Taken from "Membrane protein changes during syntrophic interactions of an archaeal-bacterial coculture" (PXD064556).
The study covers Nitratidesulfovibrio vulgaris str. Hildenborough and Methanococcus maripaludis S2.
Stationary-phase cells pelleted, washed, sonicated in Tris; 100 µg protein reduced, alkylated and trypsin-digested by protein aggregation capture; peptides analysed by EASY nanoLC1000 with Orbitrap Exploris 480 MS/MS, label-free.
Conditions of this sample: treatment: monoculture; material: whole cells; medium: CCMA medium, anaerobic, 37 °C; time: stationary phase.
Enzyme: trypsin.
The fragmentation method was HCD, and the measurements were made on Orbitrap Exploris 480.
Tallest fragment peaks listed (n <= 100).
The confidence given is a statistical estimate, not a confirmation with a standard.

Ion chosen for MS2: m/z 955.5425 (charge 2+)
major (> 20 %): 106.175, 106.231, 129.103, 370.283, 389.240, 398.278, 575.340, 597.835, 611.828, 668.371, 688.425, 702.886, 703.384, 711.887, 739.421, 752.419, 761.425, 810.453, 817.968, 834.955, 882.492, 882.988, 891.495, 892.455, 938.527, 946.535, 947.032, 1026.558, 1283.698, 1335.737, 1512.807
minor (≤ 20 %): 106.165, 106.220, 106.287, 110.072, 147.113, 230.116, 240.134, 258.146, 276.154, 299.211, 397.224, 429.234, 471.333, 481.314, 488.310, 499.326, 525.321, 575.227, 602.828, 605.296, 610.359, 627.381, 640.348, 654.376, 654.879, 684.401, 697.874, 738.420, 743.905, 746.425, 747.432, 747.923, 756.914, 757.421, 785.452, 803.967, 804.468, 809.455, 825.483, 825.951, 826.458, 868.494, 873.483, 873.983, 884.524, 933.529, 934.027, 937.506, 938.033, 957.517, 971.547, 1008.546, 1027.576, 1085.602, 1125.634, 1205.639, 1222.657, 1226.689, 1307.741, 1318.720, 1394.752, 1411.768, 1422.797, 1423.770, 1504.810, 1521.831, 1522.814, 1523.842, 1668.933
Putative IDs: {"KLGVTQGTVSNHISVLEK": "firm, 99%"}
Modified residues: none; Calculated monoisotopic mass: 1909.0633 Da; Backbone bonds with an ion: 17 of 17; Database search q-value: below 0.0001
Ion assignments: 947.032 [parent-NH3++]; 882.988 [y17-NH3++]; 946.535 [parent-H2O++]; 575.340 [y5]; 882.492 [b17++]; 752.419 [b15-H2O++]; 389.240 [y3]; 1283.698 [y12]; 817.968 [b16++]; 711.887 [b14++]; 129.103 [y1-H2O]; 1512.807 [y14]; 761.425 [b15++]; 398.278 [b4]; 834.955 [y16++]; 891.495 [y17++]; 1026.558 [y9]; 1335.737 [b13]; 668.371 [b13++]; 703.384 [b14-NH3++]; 702.886 [b14-H2O++]; 611.828 [b12++]; 688.425 [y6]; 370.283 [a4]; 884.524 [b9]; 627.381 [b6]; 1222.657 [b12]; 488.310 [y4]; 1125.634 [y10]; 276.154 [y2]; 1411.768 [y13]; 1085.602 [b11]; 1521.831 [b15]; 873.983 [b17-NH3++]; 499.326 [b5]; 258.146 [y2-H2O]; 809.455 [b16-NH3++]; 785.452 [b8]; 825.483 [y7]; 1226.689 [y11]; 1394.752 [y13-NH3]; 826.458 [y16-H2O++ M+1]; 757.421 [y14++ M+1]; 147.113 [y1]; 756.914 [y14++]; 684.401 [b7]; 1422.797 [b14]; 1008.546 [y9-H2O]; 1307.741 [a13]; 110.072 [immonium H]; 610.359 [b6-NH3]; 825.951 [y16-H2O++]; 471.333 [a5]; 873.483 [b17-H2O++]; 299.211 [b3]; 971.547 [b10]; 481.314 [b5-H2O]; 1318.720 [b13-NH3]; 429.234 [int SVLE]; 602.828 [b12-H2O++]; 697.874 [y13-NH3++]; 1205.639 [b12-NH3]; 230.116 [int TQ]; 1504.810 [b15-NH3]